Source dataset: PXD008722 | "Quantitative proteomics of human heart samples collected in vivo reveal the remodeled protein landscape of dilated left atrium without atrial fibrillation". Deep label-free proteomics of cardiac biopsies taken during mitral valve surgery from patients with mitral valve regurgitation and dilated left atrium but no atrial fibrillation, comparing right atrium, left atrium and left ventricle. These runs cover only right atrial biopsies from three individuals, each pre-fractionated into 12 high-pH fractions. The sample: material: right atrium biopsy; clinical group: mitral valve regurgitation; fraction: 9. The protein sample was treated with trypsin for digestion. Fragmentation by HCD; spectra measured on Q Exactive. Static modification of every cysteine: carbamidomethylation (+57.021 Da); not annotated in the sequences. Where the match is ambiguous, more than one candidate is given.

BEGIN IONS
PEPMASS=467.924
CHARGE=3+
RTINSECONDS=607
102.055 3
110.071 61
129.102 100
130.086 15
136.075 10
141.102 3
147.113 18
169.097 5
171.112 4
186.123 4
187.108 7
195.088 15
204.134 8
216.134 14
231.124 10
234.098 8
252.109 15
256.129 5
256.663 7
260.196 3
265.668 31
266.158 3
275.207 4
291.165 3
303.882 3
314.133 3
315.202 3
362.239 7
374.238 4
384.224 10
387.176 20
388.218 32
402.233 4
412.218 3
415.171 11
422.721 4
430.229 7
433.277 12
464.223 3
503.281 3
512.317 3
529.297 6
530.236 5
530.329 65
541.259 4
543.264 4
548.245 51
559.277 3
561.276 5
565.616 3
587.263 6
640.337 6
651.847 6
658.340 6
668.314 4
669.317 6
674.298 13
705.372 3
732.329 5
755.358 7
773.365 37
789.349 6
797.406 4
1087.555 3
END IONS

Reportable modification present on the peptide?
No, nothing to report.

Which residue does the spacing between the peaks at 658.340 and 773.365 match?
Spacing 115.025 -> aspartate (D), residue mass 115.027.

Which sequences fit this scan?
VSKDVEDVPASKK
Estimated confidence: 99%

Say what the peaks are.
129.102 -> y1-H2O, 530.329 -> y5, 773.365 -> b7, 265.668 -> y5(2+), 147.113 -> y1, 130.086 -> y1-NH3, 433.277 -> y4, 384.224 -> int(PASK), 430.229 -> b4, 362.239 -> y3, 256.663 -> y5-H2O(2+), 755.358 -> b7-H2O, 187.108 -> b2, 651.847 -> y12(2+), 529.297 -> b5, 658.340 -> b6, 256.129 -> int(PAS), 169.097 -> b2-H2O, 402.233 -> a4, 275.207 -> y2, 315.202 -> b3, 512.317 -> y5-H2O, 412.218 -> b4-H2O, 102.055 -> E immonium, 1087.555 -> y10

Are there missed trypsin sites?
Yes: after K3 and K12 (2 in all).

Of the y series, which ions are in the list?
y1, y2, y3, y4, y5, y10 and y12.